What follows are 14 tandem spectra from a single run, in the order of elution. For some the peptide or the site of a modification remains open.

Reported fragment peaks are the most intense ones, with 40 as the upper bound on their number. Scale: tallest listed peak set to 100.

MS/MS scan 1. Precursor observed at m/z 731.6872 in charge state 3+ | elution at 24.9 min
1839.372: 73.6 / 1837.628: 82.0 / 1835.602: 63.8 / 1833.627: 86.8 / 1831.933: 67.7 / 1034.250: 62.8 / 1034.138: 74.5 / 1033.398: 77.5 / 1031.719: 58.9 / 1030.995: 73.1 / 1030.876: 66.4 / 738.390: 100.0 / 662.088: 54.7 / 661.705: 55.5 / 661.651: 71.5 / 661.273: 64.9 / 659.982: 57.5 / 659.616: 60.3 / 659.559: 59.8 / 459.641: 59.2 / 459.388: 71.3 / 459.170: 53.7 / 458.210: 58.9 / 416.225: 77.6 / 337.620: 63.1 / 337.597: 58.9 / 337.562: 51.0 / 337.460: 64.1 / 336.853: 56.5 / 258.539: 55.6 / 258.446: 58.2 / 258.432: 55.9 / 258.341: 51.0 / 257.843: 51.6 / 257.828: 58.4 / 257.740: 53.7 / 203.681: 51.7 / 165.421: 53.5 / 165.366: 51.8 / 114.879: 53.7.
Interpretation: [TMT6plex]-AQHNDSEQTQSPPQPGSR (confidence 60%)
Peak assignments:
738.390: y7
416.225: y4

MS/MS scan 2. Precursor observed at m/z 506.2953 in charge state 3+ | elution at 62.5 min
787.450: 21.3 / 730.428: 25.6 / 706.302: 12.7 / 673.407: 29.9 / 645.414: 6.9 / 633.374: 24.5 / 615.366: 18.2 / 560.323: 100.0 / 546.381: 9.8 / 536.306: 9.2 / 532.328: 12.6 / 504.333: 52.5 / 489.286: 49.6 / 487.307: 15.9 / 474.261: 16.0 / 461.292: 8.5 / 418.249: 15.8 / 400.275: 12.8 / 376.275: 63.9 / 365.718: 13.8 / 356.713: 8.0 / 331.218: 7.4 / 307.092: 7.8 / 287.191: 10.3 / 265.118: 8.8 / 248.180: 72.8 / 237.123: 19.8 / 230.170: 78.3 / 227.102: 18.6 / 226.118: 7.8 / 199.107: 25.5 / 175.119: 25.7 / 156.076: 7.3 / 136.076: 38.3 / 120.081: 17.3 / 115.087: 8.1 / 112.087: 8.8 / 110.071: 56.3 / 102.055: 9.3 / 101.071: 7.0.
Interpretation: [TMT6plex]-TSAALNPEQK[TMT6plex] (confidence 99%)
PTMs: a TMT 6/10/11-plex tag on the N-terminus and a TMT 6/10/11-plex tag on K10; Formula: C60[13C]8H115N15[15N]2O21; Explained intensity: 64%; Cleavages seen: 9 of 9; Protein: Activating signal cointegrator 1 complex subunit 2 (Ascc2, Q91WR3); Residues the ladder does not order: none
Peak assignments:
560.323: b4
230.170: whole tag
376.275: y1
504.333: y2
489.286: b3
673.407: b5
730.428: y4
199.107: internal PE-28
633.374: y3
787.450: b6
227.102: internal PE
615.366: y3-18
487.307: y2-17
418.249: b2
365.718: y4^2+
532.328: a4
102.055: imm E
461.292: a3
356.713: y4-18^2+
331.218: b1
101.071: imm Q
645.414: a5

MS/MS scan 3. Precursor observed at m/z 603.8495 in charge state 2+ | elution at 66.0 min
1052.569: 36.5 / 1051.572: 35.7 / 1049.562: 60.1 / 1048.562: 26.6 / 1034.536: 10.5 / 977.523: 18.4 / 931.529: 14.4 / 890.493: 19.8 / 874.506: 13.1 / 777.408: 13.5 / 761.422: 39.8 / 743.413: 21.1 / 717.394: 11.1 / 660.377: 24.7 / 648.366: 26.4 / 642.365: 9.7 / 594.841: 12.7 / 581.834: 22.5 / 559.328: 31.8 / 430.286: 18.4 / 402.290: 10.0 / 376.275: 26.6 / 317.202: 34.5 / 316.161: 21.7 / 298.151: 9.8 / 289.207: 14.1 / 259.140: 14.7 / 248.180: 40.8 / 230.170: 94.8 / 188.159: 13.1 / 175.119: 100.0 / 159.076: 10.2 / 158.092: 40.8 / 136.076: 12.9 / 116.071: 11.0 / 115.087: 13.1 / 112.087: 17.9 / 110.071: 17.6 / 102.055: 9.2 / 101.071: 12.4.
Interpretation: [TMT6plex]-SIETTLGTR (confidence 99%)
PTMs: a TMT 6/10/11-plex tag on the N-terminus; Formula: C48[13C]4H92N13[15N]O18; Explained intensity: 62%; Cleavages seen: 8 of 8; Protein: AarF domain-containing protein kinase 1 (Adck1, Q9D0L4); Residues the ladder does not order: none
Peak assignments:
175.119: y1
230.170: whole tag
158.092: y1-17
761.422: b5
317.202: b1
559.328: b3
648.366: y6
660.377: b4
316.161: y3-17
743.413: b5-18
890.493: y8
430.286: b2
112.087: imm R-17
259.140: y2-17
931.529: b7
289.207: a1
777.408: y7
874.506: b6
594.841: parent-18^2+
159.076: internal GT
402.290: a2
642.365: b4-18
102.055: imm E

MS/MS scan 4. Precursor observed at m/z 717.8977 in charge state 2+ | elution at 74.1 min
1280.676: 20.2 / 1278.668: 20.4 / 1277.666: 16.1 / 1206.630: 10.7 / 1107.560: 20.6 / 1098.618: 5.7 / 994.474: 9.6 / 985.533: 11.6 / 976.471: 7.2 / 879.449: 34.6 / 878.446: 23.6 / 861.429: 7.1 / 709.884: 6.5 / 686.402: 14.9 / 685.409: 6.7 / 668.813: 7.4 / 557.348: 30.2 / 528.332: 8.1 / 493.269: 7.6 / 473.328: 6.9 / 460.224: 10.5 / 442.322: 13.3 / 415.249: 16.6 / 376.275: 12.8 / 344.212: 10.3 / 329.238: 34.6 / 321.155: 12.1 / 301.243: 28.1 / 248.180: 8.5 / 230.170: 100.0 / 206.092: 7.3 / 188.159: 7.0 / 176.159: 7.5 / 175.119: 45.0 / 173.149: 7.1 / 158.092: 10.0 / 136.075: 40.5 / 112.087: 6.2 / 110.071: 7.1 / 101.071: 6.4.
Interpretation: [TMT6plex]-VIDQQNGLYR (confidence 99%)
PTMs: a TMT 6/10/11-plex tag on the N-terminus; Formula: C60[13C]4H104N17[15N]O19; Explained intensity: 54%; Cleavages seen: 5 of 9; Protein: Replication protein A 70 kDa DNA-binding subunit (Rpa1, Q8VEE4); Residues the ladder does not order: Q5-Y9
Peak assignments:
230.170: whole tag
175.119: y1
136.075: imm Y
329.238: b1
557.348: b3
301.243: a1
878.446: y7
442.322: b2
321.155: y2-17
158.092: y1-17
685.409: b4
101.071: imm Q
112.087: imm R-17

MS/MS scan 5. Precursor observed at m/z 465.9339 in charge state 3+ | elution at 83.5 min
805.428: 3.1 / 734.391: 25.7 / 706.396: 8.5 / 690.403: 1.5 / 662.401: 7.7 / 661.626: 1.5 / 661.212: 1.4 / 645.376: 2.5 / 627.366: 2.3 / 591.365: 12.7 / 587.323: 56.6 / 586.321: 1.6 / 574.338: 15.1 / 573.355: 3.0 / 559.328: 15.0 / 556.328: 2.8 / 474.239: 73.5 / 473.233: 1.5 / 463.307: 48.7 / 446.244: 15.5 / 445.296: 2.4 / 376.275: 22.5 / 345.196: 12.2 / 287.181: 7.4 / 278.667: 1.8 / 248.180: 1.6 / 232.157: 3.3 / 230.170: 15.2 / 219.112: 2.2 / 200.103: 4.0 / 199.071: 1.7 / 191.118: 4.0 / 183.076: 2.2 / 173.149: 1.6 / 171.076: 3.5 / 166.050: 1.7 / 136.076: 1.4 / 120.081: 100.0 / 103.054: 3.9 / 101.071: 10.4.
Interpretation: [TMT6plex]-DEIFAQSK[TMT6plex] (confidence 99%)
PTMs: a TMT 6/10/11-plex tag on the N-terminus and a TMT 6/10/11-plex tag on K8; Formula: C57[13C]8H104N12[15N]2O19; Explained intensity: 94%; Cleavages seen: 7 of 7; Protein: Myosin-10 (Myh10, Q61879); Residues the ladder does not order: none
Peak assignments:
120.081: imm F
474.239: b2
587.323: b3
463.307: y2
734.391: b4
376.275: y1
446.244: a2
230.170: whole tag
574.338: y3-17
559.328: a3
591.365: y3
345.196: b1
101.071: imm Q
706.396: a4
662.401: y4
287.181: y3-18^2+
191.118: internal FA-28
200.103: internal AQ
232.157: y2^2+
805.428: b5
573.355: y3-18
645.376: y4-17
445.296: y2-18
219.112: internal FA

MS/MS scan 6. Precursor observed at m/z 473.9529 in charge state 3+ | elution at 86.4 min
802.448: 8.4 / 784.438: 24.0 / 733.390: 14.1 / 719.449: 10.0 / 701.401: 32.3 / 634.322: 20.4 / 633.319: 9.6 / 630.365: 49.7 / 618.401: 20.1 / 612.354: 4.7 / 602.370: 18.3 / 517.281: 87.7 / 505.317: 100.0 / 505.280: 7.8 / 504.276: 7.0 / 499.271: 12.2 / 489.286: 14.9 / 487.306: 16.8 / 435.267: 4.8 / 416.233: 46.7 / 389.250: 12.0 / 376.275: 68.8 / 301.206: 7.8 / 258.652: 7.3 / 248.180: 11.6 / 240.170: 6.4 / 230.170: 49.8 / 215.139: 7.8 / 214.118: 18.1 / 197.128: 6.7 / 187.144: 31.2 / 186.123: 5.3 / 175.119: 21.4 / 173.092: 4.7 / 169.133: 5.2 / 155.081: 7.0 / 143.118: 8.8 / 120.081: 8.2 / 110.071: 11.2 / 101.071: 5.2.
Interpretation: [TMT6plex]-ADTIATIEK[TMT6plex] (confidence 99%)
PTMs: a TMT 6/10/11-plex tag on the N-terminus and a TMT 6/10/11-plex tag on K9; Formula: C57[13C]8H112N12[15N]2O20; Explained intensity: 77%; Cleavages seen: 8 of 8; Protein: Ubiquitin carboxyl-terminal hydrolase 4 (Usp4, P35123); Residues the ladder does not order: none
Peak assignments:
505.317: y2
517.281: b3
376.275: y1
230.170: whole tag
630.365: b4
416.233: b2
701.401: b5
187.144: internal TI-28
784.438: b6-18
618.401: y3
602.370: a4
487.306: y2-18
489.286: a3
499.271: b3-18
719.449: y4
802.448: b6
215.139: internal TI
301.206: b1
155.081: internal AT-18
197.128: internal TI-18
173.092: internal AT
612.354: b4-18

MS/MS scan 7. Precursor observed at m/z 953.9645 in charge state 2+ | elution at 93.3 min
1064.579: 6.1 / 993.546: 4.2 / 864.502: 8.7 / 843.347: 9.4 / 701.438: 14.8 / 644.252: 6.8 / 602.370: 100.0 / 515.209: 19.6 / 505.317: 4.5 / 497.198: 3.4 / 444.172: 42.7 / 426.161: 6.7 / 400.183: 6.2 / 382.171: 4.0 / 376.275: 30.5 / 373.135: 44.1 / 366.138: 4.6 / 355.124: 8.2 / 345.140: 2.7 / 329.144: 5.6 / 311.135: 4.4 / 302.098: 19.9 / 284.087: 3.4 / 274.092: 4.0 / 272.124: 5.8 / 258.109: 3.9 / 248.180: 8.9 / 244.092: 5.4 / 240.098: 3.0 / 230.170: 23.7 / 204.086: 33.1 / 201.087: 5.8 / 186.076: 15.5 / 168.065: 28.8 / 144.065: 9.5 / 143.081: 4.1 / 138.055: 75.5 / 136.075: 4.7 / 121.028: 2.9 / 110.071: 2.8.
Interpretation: [Acetyl]-SGDAAAEQAAEYVPEK[TMT6plex] (confidence 99%)
PTMs: acetylation on the N-terminus and a TMT 6/10/11-plex tag on K16; Formula: C79[13C]4H128N19[15N]O31; Explained intensity: 68%; Cleavages seen: 12 of 15; Protein: Cleavage stimulation factor subunit 3 (Cstf3, Q99LI7); Residues the ladder does not order: S1-D3, Q8-A9
Peak assignments:
602.370: y3
373.135: b4
444.172: b5
376.275: y1
230.170: whole tag
302.098: b3
515.209: b6
701.438: y4
843.347: b9
864.502: y5
355.124: b4-18
644.252: b7
426.161: b5-18
400.183: internal AAEQ
1064.579: y7
201.087: internal AE
272.124: internal AAE
329.144: internal AEQ
244.092: internal GDA
136.075: imm Y
505.317: y2
311.135: internal AEQ-18
993.546: y6
143.081: internal AA
258.109: internal EQ
284.087: b3-18
497.198: b6-18
240.098: internal EQ-18
345.140: a4

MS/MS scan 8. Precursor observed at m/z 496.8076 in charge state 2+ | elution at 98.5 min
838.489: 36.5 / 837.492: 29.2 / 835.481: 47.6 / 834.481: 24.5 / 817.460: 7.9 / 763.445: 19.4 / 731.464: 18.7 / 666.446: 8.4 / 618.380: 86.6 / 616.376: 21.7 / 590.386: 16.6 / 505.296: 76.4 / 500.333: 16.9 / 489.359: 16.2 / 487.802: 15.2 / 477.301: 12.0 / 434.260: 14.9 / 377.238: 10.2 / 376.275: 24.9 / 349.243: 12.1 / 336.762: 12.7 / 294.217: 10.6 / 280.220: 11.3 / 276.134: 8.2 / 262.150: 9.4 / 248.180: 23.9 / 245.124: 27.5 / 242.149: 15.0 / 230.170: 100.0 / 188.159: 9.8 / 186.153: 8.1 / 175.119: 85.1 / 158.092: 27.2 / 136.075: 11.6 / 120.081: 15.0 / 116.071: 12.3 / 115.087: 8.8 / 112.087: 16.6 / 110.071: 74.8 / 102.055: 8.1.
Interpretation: [TMT6plex]-FGALISR (confidence 99%)
PTMs: a TMT 6/10/11-plex tag on the N-terminus; Formula: C43[13C]4H78N11[15N]O11; Explained intensity: 57%; Cleavages seen: 6 of 6; Protein: Proline-, glutamic acid- and leucine-rich protein 1 (Pelp1, Q9DBD5); Residues the ladder does not order: none
Peak assignments:
230.170: whole tag
618.380: b4
175.119: y1
505.296: b3
245.124: y2-17
158.092: y1-17
616.376: y6
731.464: b5
112.087: imm R-17
590.386: a4
487.802: parent-18^2+
242.149: internal GAL
120.081: imm F
434.260: b2
349.243: a1
477.301: a3
377.238: b1
262.150: y2

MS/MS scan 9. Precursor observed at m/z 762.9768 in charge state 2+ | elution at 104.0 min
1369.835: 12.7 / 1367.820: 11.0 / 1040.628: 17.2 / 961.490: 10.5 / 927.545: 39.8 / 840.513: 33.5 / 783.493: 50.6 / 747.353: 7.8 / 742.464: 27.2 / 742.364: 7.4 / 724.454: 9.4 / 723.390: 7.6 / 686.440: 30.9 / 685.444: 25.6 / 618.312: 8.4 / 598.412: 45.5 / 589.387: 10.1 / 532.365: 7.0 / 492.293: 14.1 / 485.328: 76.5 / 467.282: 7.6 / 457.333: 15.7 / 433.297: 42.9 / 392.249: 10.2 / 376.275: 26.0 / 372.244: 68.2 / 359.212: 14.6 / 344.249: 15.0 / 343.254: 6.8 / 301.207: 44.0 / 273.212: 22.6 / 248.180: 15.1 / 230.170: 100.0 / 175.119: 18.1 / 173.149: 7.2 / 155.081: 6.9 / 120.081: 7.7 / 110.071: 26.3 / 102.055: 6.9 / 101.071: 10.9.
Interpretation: [TMT6plex]-AALLSGPPGVGK[TMT6plex] (confidence 99%)
PTMs: a TMT 6/10/11-plex tag on the N-terminus and a TMT 6/10/11-plex tag on K12; Formula: C64[13C]8H123N15[15N]2O18; Explained intensity: 78%; Cleavages seen: 11 of 11; Protein: Replication factor C subunit 1 (Rfc1, P35601); Residues the ladder does not order: none
Peak assignments:
230.170: whole tag
485.328: b3
372.244: b2
783.493: y6
598.412: b4
301.207: b1
433.297: y2
927.545: y8
840.513: y7
686.440: y5
742.464: b6
376.275: y1
685.444: b5
273.212: a1
1040.628: y9
457.333: a3
344.249: a2
392.249: y6^2+
589.387: y4
724.454: b6-18
532.365: y3
155.081: internal GP

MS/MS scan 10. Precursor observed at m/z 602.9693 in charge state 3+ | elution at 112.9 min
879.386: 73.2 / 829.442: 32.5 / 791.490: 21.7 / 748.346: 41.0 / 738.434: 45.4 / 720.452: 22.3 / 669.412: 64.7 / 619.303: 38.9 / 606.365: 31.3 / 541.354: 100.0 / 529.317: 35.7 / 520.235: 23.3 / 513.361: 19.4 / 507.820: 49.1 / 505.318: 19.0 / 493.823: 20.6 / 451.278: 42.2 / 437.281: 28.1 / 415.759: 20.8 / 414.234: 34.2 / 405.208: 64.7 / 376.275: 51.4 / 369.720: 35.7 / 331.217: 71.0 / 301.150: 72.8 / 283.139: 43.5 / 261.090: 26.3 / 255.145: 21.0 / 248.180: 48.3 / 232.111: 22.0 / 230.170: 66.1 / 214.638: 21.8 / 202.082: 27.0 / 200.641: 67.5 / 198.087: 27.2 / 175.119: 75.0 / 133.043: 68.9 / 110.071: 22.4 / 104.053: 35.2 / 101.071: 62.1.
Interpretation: [TMT6plex]-TPLQC[Carbamidomethyl]VMEVDTER (confidence 99%)
PTMs: a TMT 6/10/11-plex tag on the N-terminus and carbamidomethylation on C5; Formula: C72[13C]4H128N19[15N]O26S2; Explained intensity: 55%; Cleavages seen: 10 of 12; Protein: ATP-binding cassette sub-family F member 2 (Abcf2, Q99LE6); Residues the ladder does not order: P2-L3, T11-E12
Peak assignments:
541.354: b3
175.119: y1
879.386: y7
301.150: y5-18^2+
331.217: b1
133.043: imm C(cam)
230.170: whole tag
405.208: y3
669.412: b4
101.071: imm Q
748.346: y6
619.303: y5
104.053: imm M
829.442: b5
261.090: internal ME
520.235: y4
513.361: a3

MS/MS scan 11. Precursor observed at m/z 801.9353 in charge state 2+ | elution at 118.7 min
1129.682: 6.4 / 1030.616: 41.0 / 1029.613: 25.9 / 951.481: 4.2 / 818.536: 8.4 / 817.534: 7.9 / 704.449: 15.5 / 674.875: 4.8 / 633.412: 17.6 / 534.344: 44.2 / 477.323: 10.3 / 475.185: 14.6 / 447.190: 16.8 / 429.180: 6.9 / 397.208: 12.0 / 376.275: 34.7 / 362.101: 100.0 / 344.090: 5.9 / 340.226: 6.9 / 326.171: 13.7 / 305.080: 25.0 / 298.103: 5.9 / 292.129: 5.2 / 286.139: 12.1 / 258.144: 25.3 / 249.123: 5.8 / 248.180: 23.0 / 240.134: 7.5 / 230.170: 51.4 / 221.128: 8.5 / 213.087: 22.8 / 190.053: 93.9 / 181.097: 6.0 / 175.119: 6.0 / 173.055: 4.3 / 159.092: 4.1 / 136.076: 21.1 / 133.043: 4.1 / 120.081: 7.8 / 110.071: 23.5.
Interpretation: [Acetyl]-M[Oxidation]DGIVPDIAVGTK[TMT6plex] (confidence 99%)
PTMs: acetylation on the N-terminus, oxidation on M1 and a TMT 6/10/11-plex tag on K13; Formula: C67[13C]4H120N15[15N]O23S; Explained intensity: 76%; Cleavages seen: 11 of 12; Protein: Polypyrimidine tract-binding protein 1 (Ptbp1, P17225); Residues the ladder does not order: P6-D7
Peak assignments:
362.101: b3
190.053: b1
230.170: whole tag
534.344: y3
376.275: y1
1029.613: y8
258.144: internal VGT
305.080: b2
213.087: internal PD
633.412: y4
447.190: a4
704.449: y5
475.185: b4
326.171: internal PDI
286.139: internal DGI
397.208: internal PDIA
477.323: y2
818.536: y6 iso1
817.534: y6
240.134: internal VGT-18
298.103: b3-64
344.090: b3-18
173.055: internal DG

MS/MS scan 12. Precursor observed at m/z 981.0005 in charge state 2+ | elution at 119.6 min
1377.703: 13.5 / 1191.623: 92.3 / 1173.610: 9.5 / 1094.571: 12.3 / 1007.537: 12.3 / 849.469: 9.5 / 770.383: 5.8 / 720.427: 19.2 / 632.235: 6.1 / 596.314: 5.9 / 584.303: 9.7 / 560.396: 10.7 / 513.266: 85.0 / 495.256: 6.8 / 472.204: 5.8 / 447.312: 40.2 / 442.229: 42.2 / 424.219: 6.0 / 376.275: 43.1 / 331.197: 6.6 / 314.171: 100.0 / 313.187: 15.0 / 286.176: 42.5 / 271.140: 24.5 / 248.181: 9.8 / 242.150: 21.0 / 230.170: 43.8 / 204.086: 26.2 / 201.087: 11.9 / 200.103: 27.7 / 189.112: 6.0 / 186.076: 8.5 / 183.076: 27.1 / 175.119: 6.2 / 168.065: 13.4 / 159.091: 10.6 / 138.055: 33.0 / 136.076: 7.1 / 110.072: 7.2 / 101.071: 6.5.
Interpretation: [Acetyl]-SAIQAAWPSGTEC[Carbamidomethyl]IAK[TMT6plex] (confidence 99%)
PTMs: acetylation on the N-terminus, carbamidomethylation on C13 and a TMT 6/10/11-plex tag on K16; Formula: C83[13C]4H138N21[15N]O27S; Explained intensity: 86%; Cleavages seen: 13 of 15; Protein: Tyrosine-protein kinase CSK (Csk, P41241); Residues the ladder does not order: S1-A2, G10-T11
Peak assignments:
314.171: b3
1191.623: y9
513.266: b5
230.170: whole tag
376.275: y1
286.176: a3
442.229: b4
447.312: y2
200.103: internal QA
183.076: b2-18
271.140: internal QAA
242.150: internal IQ
720.427: y4
313.187: internal AIQ
1377.703: y10
1007.537: y7
1094.571: y8
201.087: b2
560.396: y3
159.091: imm W
584.303: b6
1173.610: y9-18
849.469: y5
495.256: b5-18
101.071: imm Q
632.235: internal PSGTEC[Carbamidomethyl]
424.219: b4-18
596.314: y9^2+
472.204: internal PSGTE
770.383: b7

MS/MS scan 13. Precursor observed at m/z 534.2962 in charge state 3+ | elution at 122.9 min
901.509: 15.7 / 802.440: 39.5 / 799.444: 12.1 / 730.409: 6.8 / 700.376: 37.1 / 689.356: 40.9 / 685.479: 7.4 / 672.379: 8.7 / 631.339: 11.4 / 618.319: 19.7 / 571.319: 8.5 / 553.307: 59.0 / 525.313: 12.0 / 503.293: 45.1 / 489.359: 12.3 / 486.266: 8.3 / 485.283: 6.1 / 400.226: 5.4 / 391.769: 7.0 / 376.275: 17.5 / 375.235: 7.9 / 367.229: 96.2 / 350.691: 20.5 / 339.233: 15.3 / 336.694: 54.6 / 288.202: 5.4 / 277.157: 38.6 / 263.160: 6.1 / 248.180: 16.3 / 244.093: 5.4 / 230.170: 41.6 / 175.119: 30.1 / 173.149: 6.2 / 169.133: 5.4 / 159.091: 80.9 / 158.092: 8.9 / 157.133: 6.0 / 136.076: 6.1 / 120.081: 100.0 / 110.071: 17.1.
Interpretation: [TMT6plex]-HWFVLADQSLR (confidence 99%)
PTMs: a TMT 6/10/11-plex tag on the N-terminus; Formula: C72[13C]4H114N19[15N]O18; Explained intensity: 82%; Cleavages seen: 10 of 10; Residues the ladder does not order: none
Peak assignments:
120.081: imm F
367.229: b1
159.091: imm W
553.307: b2
503.293: y4
230.170: whole tag
689.356: y6
802.440: y7
277.157: b2^2+
700.376: b3
175.119: y1
350.691: b3^2+
618.319: y5
110.071: imm H
901.509: y8
339.233: a1
799.444: b4
525.313: a2
158.092: y1-17
672.379: a3
486.266: y4-17
375.235: y3
485.283: y4-18
244.093: internal DQ
288.202: y2
400.226: b4^2+

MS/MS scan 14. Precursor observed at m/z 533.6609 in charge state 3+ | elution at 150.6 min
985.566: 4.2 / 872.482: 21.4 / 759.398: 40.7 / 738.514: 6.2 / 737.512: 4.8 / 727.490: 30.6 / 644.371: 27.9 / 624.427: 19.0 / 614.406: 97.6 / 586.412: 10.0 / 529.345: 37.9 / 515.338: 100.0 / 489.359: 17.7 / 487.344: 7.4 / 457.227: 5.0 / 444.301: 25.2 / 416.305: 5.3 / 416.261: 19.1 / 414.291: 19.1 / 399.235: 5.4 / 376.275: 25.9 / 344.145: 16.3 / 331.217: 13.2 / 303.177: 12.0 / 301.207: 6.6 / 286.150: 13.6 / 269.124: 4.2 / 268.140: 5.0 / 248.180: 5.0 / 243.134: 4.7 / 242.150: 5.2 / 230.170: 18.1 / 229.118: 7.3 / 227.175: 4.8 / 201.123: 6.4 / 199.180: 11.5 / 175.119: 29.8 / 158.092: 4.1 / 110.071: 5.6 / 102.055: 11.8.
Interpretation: [TMT6plex]-TIAVLLDDILQR (confidence 99%)
PTMs: a TMT 6/10/11-plex tag on the N-terminus; Formula: C69[13C]4H128N17[15N]O21; Explained intensity: 81%; Cleavages seen: 11 of 11; Protein: Coiled-coil domain-containing protein 126 (Ccdc126, Q8BIS8); Residues the ladder does not order: none
Peak assignments:
515.338: b3
614.406: b4
759.398: y6
529.345: y4
727.490: b5
175.119: y1
644.371: y5
444.301: b2
872.482: y7
416.261: y3
230.170: whole tag
344.145: internal LDD
286.150: y2-17
331.217: b1
303.177: y2
199.180: internal LL-28
586.412: a4
487.344: a3
229.118: internal LD
201.123: internal LD-28
399.235: y3-17
416.305: a2
242.150: internal LQ
457.227: internal LLDD
227.175: internal LL
985.566: y8
158.092: y1-17

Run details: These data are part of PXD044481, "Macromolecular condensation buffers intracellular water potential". Sample origin: Mus musculus. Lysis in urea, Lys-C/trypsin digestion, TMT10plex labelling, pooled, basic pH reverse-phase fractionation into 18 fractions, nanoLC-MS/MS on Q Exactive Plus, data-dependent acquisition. Conditions of this sample: material: primary lung fibroblasts; tmt channels: control, hypoosmotic, hyperosmotic, low temperature, high temperature (duplicates) mixed in one run. Proteolysis was carried out with trypsin. Tandem mass spectra were obtained by HCD.